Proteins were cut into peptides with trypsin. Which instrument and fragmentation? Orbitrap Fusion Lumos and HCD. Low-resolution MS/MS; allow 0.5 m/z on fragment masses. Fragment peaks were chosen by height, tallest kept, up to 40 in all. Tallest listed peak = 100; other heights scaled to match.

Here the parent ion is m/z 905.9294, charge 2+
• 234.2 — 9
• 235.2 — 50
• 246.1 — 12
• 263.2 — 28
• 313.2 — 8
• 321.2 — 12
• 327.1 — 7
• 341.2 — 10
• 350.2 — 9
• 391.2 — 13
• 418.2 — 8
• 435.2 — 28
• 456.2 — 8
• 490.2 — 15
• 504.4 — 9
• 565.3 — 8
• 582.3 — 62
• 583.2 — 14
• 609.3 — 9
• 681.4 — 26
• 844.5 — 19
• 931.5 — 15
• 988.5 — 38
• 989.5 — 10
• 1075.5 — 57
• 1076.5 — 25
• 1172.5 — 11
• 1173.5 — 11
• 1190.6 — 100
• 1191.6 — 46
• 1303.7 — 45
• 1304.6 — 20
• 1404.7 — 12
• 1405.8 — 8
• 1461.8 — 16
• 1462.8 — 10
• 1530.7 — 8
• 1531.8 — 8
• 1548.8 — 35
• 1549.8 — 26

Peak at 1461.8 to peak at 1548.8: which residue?
Between the peaks lies a gap of 87.0, matching serine (S), for which the residue mass is 87.0.

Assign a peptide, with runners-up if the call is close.
VYSGTIDSGSYVFNSSK 0.99

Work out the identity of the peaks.
234.2 [y2] | 235.2 [a2] | 246.1 [b2-NH3] | 263.2 [b2] | 321.2 [y3] | 350.2 [b3] | 418.2 [y4-NH3] | 435.2 [y4] | 490.2 [b5-H2O] | 565.3 [y5-NH3] | 582.3 [y5] | 583.2 [y5 M+1] | 681.4 [y6] | 844.5 [y7] | 931.5 [y8] | 988.5 [y9] | 989.5 [y9 M+1] | 1075.5 [y10] | 1076.5 [y10 M+1] | 1172.5 [y11-H2O] | 1190.6 [y11] | 1191.6 [y11 M+1] | 1303.7 [y12] | 1304.6 [y12 M+1] | 1404.7 [y13] | 1405.8 [y13 M+1] | 1461.8 [y14] | 1462.8 [y14 M+1] | 1530.7 [y15-H2O] | 1548.8 [y15] | 1549.8 [y15 M+1]

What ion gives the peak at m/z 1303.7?
At m/z 1303.7 the ion is y12, which denotes the last 12 residues (IDSGSYVFNSSK), charge 1+.